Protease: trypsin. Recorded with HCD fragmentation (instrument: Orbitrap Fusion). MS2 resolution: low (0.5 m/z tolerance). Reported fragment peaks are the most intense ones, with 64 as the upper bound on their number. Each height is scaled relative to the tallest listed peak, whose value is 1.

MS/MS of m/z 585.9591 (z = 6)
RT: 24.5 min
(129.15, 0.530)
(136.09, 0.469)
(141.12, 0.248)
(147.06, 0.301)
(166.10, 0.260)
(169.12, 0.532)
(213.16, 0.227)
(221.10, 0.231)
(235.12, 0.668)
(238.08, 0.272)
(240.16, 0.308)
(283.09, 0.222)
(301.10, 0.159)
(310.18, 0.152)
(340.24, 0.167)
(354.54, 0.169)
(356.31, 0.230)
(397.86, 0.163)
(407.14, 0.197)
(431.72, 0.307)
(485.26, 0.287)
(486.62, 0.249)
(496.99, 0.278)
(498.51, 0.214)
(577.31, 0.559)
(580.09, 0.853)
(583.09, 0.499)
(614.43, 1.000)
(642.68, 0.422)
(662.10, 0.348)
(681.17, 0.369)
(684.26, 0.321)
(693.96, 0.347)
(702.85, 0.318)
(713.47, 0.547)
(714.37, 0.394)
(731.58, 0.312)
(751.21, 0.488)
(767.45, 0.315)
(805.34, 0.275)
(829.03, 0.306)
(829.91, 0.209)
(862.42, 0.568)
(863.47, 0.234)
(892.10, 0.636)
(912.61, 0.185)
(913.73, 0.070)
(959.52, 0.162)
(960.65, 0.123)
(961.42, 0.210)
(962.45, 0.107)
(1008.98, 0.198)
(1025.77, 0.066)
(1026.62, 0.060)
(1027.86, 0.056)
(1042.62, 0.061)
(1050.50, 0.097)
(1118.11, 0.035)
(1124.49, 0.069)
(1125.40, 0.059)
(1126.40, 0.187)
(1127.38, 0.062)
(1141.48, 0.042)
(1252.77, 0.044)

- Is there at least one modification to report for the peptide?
  No, none.

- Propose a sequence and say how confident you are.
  {"EGGGGSPAYHLPHPHPHPPQHAQYVGPYRLEK": "99%"}

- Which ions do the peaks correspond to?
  {"y1-H2O": 129.15, "Y immonium": 136.09, "y1": 147.06, "b2-H2O": 169.12, "b4-H2O": 283.09, "b4": 301.10, "b5-H2O": 340.24, "y7²⁺": 431.72, "b17³⁺": 577.31, "p-H2O⁶⁺": 583.09, "y19³⁺": 751.21, "y6": 805.34, "y7": 862.42, "y7+i": 863.47, "y15²⁺": 892.10, "y23³⁺": 912.61, "y8": 961.42, "y8+i": 962.45, "y17²⁺": 1008.98, "y9": 1124.49, "y9+i": 1125.40, "y19²⁺": 1126.40, "y10": 1252.77}

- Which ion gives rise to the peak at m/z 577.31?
  What appears at m/z 577.31 is b17³⁺, namely the first 17 residues (EGGGGSPAYHLPHPHPH), charge 3+.

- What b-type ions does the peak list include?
  b4 and b17.

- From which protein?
  Serine/threonine-protein kinase BRSK1 (Brsk1, Q5RJI5), residues 7 to 38.

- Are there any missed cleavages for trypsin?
  The peptide has 1, after R29.